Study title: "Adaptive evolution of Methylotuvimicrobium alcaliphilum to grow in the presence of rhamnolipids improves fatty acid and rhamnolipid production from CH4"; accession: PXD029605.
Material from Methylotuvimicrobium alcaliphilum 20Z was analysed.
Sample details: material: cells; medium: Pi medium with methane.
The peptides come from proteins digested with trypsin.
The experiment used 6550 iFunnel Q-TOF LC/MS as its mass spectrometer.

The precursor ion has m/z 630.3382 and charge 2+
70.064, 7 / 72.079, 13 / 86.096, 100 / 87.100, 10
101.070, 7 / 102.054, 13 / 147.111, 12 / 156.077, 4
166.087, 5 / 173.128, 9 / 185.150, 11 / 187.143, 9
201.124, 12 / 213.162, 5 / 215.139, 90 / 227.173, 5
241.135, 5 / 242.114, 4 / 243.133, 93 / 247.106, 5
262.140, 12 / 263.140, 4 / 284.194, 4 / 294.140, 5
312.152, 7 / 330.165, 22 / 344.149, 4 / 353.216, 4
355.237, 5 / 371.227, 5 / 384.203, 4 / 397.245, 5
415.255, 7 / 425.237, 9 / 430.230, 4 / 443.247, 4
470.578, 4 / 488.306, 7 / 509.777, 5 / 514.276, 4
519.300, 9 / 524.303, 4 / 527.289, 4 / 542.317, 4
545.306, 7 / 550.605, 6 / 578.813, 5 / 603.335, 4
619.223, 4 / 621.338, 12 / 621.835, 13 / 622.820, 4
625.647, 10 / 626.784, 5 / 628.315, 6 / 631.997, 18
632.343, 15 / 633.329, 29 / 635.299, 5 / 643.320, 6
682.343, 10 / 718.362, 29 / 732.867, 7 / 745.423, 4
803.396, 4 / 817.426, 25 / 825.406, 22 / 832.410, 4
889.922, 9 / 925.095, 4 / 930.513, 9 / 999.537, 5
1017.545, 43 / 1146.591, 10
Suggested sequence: LESLVDDLIDK, 0.99
Chemical formula: C55H94N12O21
Theoretical neutral mass: 1258.6656 Da
Error: -3.0 ppm
Explained intensity: 65%
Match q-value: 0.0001
Neutral mass: 1258.662 Da
Stretches of unproven order: none
Annotated peaks: y_1 at 147.111; y_2 at 262.140; y_4 at 488.306; y_5 at 603.335; y_6 at 718.362; y_7 at 817.426; y_8 at 930.513; y_9 at 1017.545; y_10 at 1146.591; b_2 at 243.133; b_3 at 330.165; b_4 at 443.247; b_5 at 542.317; y_9-H2O at 999.537; b_3-H2O at 312.152; b_4-H2O at 425.237; b_5-H2O at 524.303; a_2 at 215.139; a_4 at 415.255; p-H2O²⁺ at 621.338; p-NH3²⁺ at 621.835; internal-SL-CO at 173.128; internal-SL at 201.124; internal-LI at 227.173; immonium V at 72.079; immonium L/I at 86.096; immonium E at 102.054; immonium L/I M+1 at 87.100